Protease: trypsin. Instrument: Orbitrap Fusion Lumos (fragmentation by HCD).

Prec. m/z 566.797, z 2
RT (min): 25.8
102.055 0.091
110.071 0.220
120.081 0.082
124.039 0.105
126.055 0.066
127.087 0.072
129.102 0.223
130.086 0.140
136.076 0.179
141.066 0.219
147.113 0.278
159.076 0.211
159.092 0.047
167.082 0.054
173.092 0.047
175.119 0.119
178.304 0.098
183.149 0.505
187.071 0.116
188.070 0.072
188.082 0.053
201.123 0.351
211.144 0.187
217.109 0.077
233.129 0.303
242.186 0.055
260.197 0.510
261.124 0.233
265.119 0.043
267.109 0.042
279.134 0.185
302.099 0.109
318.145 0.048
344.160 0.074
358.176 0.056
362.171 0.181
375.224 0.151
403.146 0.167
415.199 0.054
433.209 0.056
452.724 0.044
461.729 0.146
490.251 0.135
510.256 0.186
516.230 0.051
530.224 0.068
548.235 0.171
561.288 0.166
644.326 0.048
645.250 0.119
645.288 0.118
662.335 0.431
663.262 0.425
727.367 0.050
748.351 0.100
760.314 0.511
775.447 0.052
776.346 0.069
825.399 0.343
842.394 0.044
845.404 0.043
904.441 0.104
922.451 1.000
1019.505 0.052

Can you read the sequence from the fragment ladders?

The precursor appears at m/z 566.797 with charge 2+; its neutral mass is 1131.579 Da.

Reading the y ions from the C-terminus, with water plus a proton (19.018) as the start:
y1 147.113: +128.095 = K
y2 260.197: +113.084 = L/I
y3 375.224: +115.027 = D
y4 490.251: +115.027 = D
y5 561.288: +71.037 = A
y6 662.335: +101.047 = T
y7 825.399: +163.064 = Y
y8 922.451: +97.052 = P
y9 1019.505: +97.054 = P
Intact peptide (MH+) less the final y ion: 113.08 = L/I

The assignment is LPPYTADDLK, and calculation gives its mass as 1131.581 Da. Telling L from I takes more than these masses.

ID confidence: confident
Annotated peaks:
129.102 → y1-H2O
130.086 → y1-NH3
136.076 → Imm-Y
147.113 → y1
159.076 → int. AD-CO
173.092 → int. TA
183.149 → a2
187.071 → int. AD
211.144 → b2
233.129 → int. PY-CO
242.186 → y2-H2O
260.197 → y2
261.124 → int. PY
265.119 → int. YT
302.099 → int. ADD
344.160 → int. PYT-H2O
358.176 → int. PPY
362.171 → int. PYT
375.224 → y3
403.146 → int. TADD
433.209 → int. PYTA
452.724 → y8-H2O++
461.729 → y8++
490.251 → y4
510.256 → y9++
548.235 → int. PYTAD
561.288 → y5
644.326 → y6-H2O
645.288 → int. PPYTAD
662.335 → y6
663.262 → int. PYTADD
825.399 → y7
904.441 → y8-H2O
922.451 → y8
1019.505 → y9